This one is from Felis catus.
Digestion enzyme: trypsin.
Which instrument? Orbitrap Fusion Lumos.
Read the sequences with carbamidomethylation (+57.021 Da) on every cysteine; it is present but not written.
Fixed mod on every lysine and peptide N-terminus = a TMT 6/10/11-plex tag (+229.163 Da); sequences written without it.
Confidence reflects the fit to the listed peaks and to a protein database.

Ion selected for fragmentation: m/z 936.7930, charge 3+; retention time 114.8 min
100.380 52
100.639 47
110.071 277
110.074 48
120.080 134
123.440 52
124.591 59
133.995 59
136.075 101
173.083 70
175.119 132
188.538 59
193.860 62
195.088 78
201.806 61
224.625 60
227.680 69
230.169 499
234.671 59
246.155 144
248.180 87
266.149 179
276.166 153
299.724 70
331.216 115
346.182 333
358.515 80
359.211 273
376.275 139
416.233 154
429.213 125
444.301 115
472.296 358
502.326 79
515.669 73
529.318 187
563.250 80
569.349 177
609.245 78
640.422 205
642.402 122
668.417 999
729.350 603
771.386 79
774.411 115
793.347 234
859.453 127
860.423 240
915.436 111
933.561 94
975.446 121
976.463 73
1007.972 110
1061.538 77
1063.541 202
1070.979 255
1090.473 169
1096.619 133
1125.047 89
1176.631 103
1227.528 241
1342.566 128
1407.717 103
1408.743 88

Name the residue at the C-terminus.
Residue: arginine (R).

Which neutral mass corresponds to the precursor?
2807.357 Da, the result of (m/z minus 1.00728) times 3.

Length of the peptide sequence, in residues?
The peptide is 23 residues long.

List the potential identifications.
ELPVPPAYLQEDHDDGLQTDGNR
Posterior probability: 99%

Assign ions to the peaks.
  110.071 Imm-H
  136.075 Imm-Y
  175.119 y1
  230.169 tag ion
  266.149 int(PPA)
  331.216 a1
  346.182 y3
  359.211 b1
  429.213 int(PPAY)
  444.301 a2
  472.296 b2
  569.349 b3
  640.422 a4
  668.417 b4
  860.423 y8
  933.561 b7
  975.446 y9
  1070.979 y19^2
  1090.473 y10
  1096.619 b8
  1227.528 y11
  1342.566 y12
Likely interfering peptide: GELLGCFGLTEPNHGSDPGSM(ox)ETR (3+, m/z 936.10): y2 276.166, b2 416.233, b3 529.318, b4 642.402, y7 793.347, b6 859.453, b8 1063.541, b9 1176.631